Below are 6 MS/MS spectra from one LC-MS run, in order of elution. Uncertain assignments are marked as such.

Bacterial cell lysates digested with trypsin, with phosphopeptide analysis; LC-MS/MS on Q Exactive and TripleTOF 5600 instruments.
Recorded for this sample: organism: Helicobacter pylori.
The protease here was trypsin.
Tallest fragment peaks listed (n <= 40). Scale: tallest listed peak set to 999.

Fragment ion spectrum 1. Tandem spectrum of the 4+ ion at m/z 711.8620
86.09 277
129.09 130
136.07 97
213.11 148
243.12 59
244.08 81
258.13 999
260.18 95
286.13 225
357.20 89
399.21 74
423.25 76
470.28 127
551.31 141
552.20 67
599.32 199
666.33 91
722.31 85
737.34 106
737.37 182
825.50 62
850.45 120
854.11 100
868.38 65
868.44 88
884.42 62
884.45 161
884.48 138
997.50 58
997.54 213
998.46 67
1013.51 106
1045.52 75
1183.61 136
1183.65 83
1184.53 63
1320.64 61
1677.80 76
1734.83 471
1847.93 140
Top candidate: (+57.02)-DILDKIELIGNENHGLYLADQYIK - 0.35
Neutral mass: 2843.419 Da
Identified fragments:
399.21 b3
423.25 y3
551.31 y4
666.33 y5
737.37 y6
850.45 y7
884.48 b7
997.54 b8
1013.51 y8
1045.52 y18++
1183.61 y10
1677.80 y14
1734.83 y15
1847.93 y16

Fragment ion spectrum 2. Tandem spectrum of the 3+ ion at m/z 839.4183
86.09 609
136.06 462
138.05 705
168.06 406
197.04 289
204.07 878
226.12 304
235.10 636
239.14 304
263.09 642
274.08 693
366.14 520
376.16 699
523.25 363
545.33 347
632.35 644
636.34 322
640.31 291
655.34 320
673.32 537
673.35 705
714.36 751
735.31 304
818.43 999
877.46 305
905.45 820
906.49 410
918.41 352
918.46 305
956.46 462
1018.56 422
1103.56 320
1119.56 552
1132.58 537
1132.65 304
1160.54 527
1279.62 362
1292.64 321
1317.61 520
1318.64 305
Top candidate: DFIFLKPQTYMNLSGESVLS(+27.99)AK - 0.30
Neutral mass: 2515.233 Da
Identified fragments:
523.25 b4
545.33 y5
632.35 y6
636.34 b5
714.36 y19+++
818.43 y8
905.45 y9
1018.56 y10
1132.58 y11

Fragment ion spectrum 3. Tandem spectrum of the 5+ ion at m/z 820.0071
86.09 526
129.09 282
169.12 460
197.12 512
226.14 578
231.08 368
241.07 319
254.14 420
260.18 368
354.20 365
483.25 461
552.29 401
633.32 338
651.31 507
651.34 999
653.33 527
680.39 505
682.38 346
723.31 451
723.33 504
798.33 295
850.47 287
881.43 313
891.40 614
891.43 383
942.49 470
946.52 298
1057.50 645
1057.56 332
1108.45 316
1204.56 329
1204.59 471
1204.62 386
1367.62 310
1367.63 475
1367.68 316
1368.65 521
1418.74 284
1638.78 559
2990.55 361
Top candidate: EEPKQEPAPVVEEKPAVESGTIIASIYFDFDKYEIK - 0.45
Neutral mass: 4094.999 Da
Identified fragments:
483.25 internal EPKQ
552.29 y4
651.34 internal PKQEPA
680.39 y5
723.33 b6-H2O
891.43 b8-H2O
942.49 y7
1057.50 y8
1204.59 y9
1204.62 b11
1367.63 y10
1638.78 y13

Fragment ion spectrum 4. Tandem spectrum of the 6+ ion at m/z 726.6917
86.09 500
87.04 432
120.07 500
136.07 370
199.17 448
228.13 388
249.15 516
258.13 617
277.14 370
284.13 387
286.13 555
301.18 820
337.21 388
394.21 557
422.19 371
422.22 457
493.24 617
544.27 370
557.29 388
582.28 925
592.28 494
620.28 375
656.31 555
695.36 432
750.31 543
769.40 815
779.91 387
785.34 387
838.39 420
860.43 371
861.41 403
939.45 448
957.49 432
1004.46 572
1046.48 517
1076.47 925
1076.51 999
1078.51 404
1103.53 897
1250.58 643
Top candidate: (+57.02)-IGGHAYLSTYPGPIGVVVSPQLFGLNNYGHIPNLC(+57.02)SLC(+57.02)GR - 0.35
Neutral mass: 4354.107 Da
Identified fragments:
422.22 b4
592.28 y5
656.31 b6
769.40 b7
957.49 b9
1046.48 y18++
1076.51 y9
1250.58 y22-NH3++

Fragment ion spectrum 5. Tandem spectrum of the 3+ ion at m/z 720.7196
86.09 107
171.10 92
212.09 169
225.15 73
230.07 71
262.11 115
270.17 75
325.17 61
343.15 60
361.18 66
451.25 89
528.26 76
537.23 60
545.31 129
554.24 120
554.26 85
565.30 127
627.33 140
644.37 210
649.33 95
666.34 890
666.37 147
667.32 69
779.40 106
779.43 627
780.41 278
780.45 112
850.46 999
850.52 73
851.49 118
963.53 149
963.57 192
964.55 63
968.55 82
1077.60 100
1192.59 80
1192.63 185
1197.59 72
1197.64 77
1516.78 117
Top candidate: VAVFNLPNLN(+0.98)NLAITNYIR - 0.40 / VAVFNLPNLN(+0.98)NLAITNYLR - 0.40
Leucine and isoleucine cannot be told apart here.
Neutral mass: 2159.137 Da
Identified fragments, taking the likeliest candidate:
325.17 y5-NH3++
565.30 y4
644.37 b6
649.33 y5-NH3
666.37 y5
779.43 y6
850.46 y7
963.57 y8
968.55 b9
1077.60 y9
1192.63 y10
1197.64 b11
1516.78 y13

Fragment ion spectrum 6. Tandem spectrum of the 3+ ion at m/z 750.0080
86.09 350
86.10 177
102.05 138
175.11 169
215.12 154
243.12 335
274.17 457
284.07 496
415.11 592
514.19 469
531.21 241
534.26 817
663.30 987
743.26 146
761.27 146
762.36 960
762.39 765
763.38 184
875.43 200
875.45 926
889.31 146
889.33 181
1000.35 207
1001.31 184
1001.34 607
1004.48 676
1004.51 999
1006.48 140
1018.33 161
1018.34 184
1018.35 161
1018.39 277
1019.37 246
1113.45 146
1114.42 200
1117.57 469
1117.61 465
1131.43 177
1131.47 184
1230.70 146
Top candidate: QD(+57.02)MVDDQELLELVEMEVR - 0.10 / (+57.02)-QDMVDDQELLELVEMEVR - 0.10 / QDM(+57.02)VDDQELLELVEMEVR - 0.05 / QDMVDD(+57.02)QELLELVEMEVR - 0.05
The fragments leave the site open.
Neutral mass: 2247.002 Da
Identified fragments, taking the likeliest candidate:
86.10 imm L/I
514.19 b4-NH3
534.26 y4
743.26 b6-H2O
761.27 b6
762.39 y6
875.45 y7
889.33 b7
1000.35 b8-H2O
1001.34 b8-NH3
1004.51 y8
1018.39 b8
1113.45 b9-H2O
1114.42 b9-NH3
1117.61 y9
1131.47 b9
1230.70 y10